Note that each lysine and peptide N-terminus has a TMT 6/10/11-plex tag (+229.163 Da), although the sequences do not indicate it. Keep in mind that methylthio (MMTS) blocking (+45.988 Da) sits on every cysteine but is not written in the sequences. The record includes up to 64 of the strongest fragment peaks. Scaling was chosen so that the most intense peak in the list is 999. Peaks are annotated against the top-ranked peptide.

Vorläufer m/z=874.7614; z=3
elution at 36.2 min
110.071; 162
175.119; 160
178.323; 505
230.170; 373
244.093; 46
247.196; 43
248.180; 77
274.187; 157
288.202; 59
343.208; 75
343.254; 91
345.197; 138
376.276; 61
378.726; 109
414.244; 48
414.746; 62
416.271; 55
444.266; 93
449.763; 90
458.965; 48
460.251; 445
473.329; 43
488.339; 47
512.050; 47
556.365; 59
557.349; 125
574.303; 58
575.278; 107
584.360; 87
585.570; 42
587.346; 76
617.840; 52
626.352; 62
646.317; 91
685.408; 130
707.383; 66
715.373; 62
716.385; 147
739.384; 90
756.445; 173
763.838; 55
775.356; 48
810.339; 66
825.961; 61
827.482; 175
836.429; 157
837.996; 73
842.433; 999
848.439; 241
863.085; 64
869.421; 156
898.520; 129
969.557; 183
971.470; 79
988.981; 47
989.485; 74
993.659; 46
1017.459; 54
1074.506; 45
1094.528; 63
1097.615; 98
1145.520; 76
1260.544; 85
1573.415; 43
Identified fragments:
y1: 175.119
y2: 274.187
y4: 460.251
y5: 575.278
y6: 646.317
y7: 775.356
y9: 1017.459
y10: 1145.520
y11: 1260.544
b1: 345.197
b2: 444.266
b3: 557.349
b4: 685.408
b5: 756.445
b6: 827.482
b7: 898.520
b8: 969.557
b9: 1097.615
b10++: 617.840
b12++: 739.384
b16++: 988.981
a2: 416.271
int(AN[+0.9840]G): 244.093
H immonium: 110.071
intact tag: 230.170
b16++ 13C: 989.485
Candidate peptides:
1) DVLQAAAAQHQDQNQEAN[+0.9840]GEVR	near certain, 99%
Formula: C104[13C]4H173N34[15N]O41
Matched intensity: 44%
Cleavages seen: 19 of 21
Precursor neutral mass: 2621.262 Da
Order taken from the database: N14-Q15, G19-E20

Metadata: Sample from Mus musculus. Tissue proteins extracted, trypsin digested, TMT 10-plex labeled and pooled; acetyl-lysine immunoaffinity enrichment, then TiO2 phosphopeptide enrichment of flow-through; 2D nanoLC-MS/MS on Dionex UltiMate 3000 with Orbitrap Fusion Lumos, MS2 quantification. Sample details: strain: C57BL/6J; material: quadriceps muscle; extract: TiO2 phosphopeptide enrichment (acetyl-lysine flow-through); sex: male; mixed groups: young, aged, aged + Corylin, pooled reference. Proteolysis: trypsin. The instrument used was Orbitrap Fusion Lumos.